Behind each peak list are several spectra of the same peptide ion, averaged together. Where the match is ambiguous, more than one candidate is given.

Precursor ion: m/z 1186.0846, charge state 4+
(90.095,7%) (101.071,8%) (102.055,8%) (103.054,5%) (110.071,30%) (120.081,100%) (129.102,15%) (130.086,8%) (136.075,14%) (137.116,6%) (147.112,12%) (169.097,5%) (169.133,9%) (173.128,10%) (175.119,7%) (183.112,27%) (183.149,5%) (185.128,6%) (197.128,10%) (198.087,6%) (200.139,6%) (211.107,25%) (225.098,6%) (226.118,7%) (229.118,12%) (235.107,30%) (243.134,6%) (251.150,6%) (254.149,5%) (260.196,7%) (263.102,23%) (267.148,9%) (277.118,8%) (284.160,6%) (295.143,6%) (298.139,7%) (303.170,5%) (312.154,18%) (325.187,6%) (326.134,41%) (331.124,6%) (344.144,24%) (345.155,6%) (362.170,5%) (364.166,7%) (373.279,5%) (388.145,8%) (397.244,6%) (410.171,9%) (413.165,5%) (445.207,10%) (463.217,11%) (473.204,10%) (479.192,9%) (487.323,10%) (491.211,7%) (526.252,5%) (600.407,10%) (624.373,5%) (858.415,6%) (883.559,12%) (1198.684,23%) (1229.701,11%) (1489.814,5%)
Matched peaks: y1+ +K at 147.112 | y2+ +I at 260.196 | y3+ +L at 373.279 | y4+ +N at 487.323 | y5+ +L at 600.407 | y8+ +PSV at 883.559 | y11+ +PMS at 1198.684 | y13+ +YQ at 1489.814 | b2+ +E[Glu->pyro-Glu]V at 211.107 | b3+ +D at 326.134 | b4+ +F at 473.204 | y1-H2O+ at 129.102 | y1-NH3+ at 130.086 | a2+ at 183.112 | a3+ at 298.139 | a4+ at 445.207 | LA internal at 185.128 | SH internal at 225.098 | QP internal at 226.118 | DL internal at 229.118 | FS internal at 235.107 | HL internal at 251.150 | DF internal at 263.102 | FF-CO internal at 267.148 | PSV internal at 284.160 | FF internal at 295.143 | N[Deamidated]DL internal at 344.144 | VDF internal at 362.170 | PSVL internal at 397.244 | DFF internal at 410.171 | PSVLNL internal at 624.373 | immonium Q at 101.071 | immonium H at 110.071 | immonium F at 120.081 | immonium Y at 136.075
Top candidate: E[Glu->pyro-Glu]VDFFSIGTN[Deamidated]DLTQYTLAVDRGNDM[Oxidation]ISHLYQPMSPSVLNLIK
Chance of being right: 45%
Could also be: E[Glu->pyro-Glu]VDFFSIGTNDLTQYTLAVDRGN[Deamidated]DM[Oxidation]ISHLYQPMSPSVLNLIK (45%)
The peaks do not settle the modification site.
Protein: Phosphoenolpyruvate-protein phosphotransferase (ptsI, P08839); Protein positions: 445-486

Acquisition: Taxon: Escherichia coli. Precursor fragmentation: HCD.